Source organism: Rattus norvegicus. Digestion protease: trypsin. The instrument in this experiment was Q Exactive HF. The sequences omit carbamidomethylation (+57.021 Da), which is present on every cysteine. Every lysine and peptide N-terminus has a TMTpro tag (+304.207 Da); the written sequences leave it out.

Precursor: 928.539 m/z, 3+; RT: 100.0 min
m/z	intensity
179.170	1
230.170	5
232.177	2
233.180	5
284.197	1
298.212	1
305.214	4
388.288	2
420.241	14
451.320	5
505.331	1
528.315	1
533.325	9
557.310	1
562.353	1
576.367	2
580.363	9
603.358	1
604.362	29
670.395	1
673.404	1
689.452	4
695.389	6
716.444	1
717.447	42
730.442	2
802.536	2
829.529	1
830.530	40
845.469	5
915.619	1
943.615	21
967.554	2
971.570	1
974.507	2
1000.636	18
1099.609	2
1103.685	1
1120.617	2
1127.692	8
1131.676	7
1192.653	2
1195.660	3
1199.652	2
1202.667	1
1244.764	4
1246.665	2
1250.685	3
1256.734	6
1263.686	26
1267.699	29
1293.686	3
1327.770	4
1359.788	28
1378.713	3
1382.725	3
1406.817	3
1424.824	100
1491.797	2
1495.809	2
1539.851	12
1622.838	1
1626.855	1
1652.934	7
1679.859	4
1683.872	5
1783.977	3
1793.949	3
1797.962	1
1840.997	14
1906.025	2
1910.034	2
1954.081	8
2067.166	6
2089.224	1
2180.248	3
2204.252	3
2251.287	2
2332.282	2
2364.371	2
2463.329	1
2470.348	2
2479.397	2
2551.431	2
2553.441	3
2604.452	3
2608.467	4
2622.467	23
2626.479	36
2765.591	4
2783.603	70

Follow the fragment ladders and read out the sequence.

The precursor ion at m/z 928.539 carries charge 3+, so its neutral mass is 2782.595 Da.

The y series is read from the C-terminus and starts from water plus a proton (19.018):
y1 451.320: +432.302 = K(+304.21)
y2 580.363: +129.043 = E
y3 695.389: +115.026 = D
y4 1127.692: +432.303 = K(+304.21)
y5 1256.734: +129.042 = E
y6 1327.770: +71.036 = A
y7 1424.824: +97.054 = P
y8 1539.851: +115.027 = D
y9 1652.934: +113.083 = L/I
y10 1783.977: +131.043 = M
y11 1840.997: +57.020 = G
y12 1954.081: +113.084 = L/I
y13 2067.166: +113.085 = L/I
y14 2180.248: +113.082 = L/I
y15 2251.287: +71.039 = A
y16 2364.371: +113.084 = L/I
Delta mass, final y ion to intact peptide (MH+): 419.23 = D with the terminal +304.21

Stepping through the b ions from the N-terminus, beginning from a proton (1.007):
b1 420.241: +419.234 = D with the terminal +304.21
b2 533.325: +113.084 = L/I
b3 604.362: +71.037 = A
b4 717.447: +113.085 = L/I
b5 830.530: +113.083 = L/I
b6 943.615: +113.085 = L/I
b7 1000.636: +57.021 = G
b8 1131.676: +131.040 = M
b9 1244.764: +113.088 = L/I
b10 1359.788: +115.024 = D
b? 2089.224: +729.436 = unidentified residues
b? 2204.252: +115.028 = D
Last b -> MH+ - H2O (whole peptide): 561.34 = a gap that fits E + K(+304.21) (order open)

Spectrum assigned to DLAILLGMLDPAEKDEK (calc. 2782.597 Da). The masses do not tell L from I, so that choice is not read from the ladders.

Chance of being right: 0.99
Peak annotations: 1424.824 = y7 | 2783.603 = precursor | 717.447 = b4 | 830.530 = b5 | 604.362 = b3 | 1359.788 = b10 | 943.615 = b6 | 1000.636 = b7 | 420.241 = b1 | 1840.997 = y11 | 1539.851 = y8 | 533.325 = b2 | 580.363 = y2 | 1954.081 = y12 | 1127.692 = y4 | 1131.676 = b8 | 1652.934 = y9 | 2067.166 = y13 | 1256.734 = y5 | 695.389 = y3 | 451.320 = y1 | 845.469 = internal PAEKD | 1244.764 = b9 | 305.214 = whole tag | 1327.770 = y6 | 689.452 = a4 | 2204.252 = b15 | 1783.977 = y10 | 2180.248 = y14 | 1406.817 = y7-H2O | 802.536 = a5 | 974.507 = internal PAEKDE | 576.367 = a3 | 2364.371 = y16 | 2251.287 = y15 | 730.442 = internal PAEK | 505.331 = a2 | 1103.685 = a8 | 2089.224 = b14 | 298.212 = internal LAI | 562.353 = y2-H2O | 915.619 = a6 | 284.197 = internal LLG